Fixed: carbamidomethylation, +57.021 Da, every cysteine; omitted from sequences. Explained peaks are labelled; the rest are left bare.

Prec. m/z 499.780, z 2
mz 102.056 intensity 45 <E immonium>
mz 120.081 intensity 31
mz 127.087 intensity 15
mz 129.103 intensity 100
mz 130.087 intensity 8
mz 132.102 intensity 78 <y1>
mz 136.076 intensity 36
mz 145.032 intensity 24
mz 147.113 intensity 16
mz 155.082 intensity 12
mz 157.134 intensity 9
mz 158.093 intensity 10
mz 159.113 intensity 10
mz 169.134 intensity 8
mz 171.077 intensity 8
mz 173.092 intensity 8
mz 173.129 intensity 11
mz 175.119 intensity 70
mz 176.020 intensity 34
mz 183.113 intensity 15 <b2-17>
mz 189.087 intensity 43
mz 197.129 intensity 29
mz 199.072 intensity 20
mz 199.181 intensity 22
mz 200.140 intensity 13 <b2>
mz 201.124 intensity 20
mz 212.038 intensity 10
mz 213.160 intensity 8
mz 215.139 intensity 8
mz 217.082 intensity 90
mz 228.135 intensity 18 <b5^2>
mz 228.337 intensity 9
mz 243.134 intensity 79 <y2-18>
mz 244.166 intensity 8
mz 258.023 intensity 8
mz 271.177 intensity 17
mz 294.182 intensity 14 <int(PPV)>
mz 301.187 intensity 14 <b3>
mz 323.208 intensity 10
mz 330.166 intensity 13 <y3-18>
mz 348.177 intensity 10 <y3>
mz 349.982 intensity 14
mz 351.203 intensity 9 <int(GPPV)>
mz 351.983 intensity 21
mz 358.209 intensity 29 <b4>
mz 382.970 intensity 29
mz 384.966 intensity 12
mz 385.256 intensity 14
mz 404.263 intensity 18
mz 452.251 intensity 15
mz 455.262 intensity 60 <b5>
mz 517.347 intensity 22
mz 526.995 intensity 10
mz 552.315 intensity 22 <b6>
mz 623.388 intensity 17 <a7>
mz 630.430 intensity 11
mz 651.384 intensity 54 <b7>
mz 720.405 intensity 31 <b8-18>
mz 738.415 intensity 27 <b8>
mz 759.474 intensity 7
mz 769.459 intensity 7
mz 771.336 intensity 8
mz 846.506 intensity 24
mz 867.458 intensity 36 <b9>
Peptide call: KATGPPVSEL [high]
Mods: none
Molecular formula: C44H75N11O15
Backbone bonds with an ion: 8 of 9
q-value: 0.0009

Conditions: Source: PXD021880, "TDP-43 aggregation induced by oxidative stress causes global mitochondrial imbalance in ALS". The sample is from Mus musculus. The digesting enzyme was trypsin. For these measurements the instrument was Q Exactive HF. Fragment m/z values are singly charged equivalents where a charge could be assigned, and as recorded otherwise.